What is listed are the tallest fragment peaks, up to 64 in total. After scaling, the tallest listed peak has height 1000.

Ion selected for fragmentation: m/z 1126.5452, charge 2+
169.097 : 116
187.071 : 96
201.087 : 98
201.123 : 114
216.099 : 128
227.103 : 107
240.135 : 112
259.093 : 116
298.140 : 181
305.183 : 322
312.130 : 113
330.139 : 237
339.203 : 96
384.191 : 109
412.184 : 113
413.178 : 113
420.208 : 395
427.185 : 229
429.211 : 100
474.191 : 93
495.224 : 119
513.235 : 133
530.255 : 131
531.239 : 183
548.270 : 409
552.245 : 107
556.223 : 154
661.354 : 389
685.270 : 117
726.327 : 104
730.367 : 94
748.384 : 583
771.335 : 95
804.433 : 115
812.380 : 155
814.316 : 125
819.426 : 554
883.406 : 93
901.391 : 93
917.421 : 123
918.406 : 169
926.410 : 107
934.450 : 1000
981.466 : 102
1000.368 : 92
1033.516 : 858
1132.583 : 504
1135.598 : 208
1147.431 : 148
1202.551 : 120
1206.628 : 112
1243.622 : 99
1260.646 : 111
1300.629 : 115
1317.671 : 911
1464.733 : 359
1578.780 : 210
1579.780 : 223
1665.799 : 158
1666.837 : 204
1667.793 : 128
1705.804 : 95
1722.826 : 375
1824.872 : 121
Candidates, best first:
#1 VTGGNTGSNFGQVVDASLQDSAK [secure, 99%]
Chemical formula: C93H150N28O37; Calculated mass: 2251.0717 Da; Precursor error: +1.9 ppm; Intensity explained: 72%; Bond coverage: 17 of 22; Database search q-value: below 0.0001; Measured neutral mass: 2251.076 Da
Interpreted peaks:
- 187.071: int. DA
- 201.123: b_2
- 216.099: int. NT
- 240.135: b_3-H2O
- 305.183: y_3
- 330.139: int. TGGN
- 412.184: b_5-NH3
- 420.208: y_4
- 429.211: b_5
- 513.235: b_6-NH3
- 530.255: b_6
- 531.239: y_5-NH3
- 548.270: y_5
- 661.354: y_6
- 730.367: y_7-H2O
- 748.384: y_7
- 771.335: b_9-NH3
- 819.426: y_8
- 917.421: b_10-H2O
- 918.406: b_10-NH3
- 934.450: y_9
- 1033.516: y_10
- 1132.583: y_11
- 1202.551: b_13-NH3
- 1243.622: y_12-NH3
- 1260.646: y_12
- 1300.629: b_14-H2O
- 1317.671: y_13
- 1464.733: y_14
- 1578.780: y_15
- 1579.780: y_15 isotope
- 1665.799: y_16
- 1705.804: y_17-NH3
- 1722.826: y_17

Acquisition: The peptides result from digestion with trypsin. Precursors were fragmented using HCD.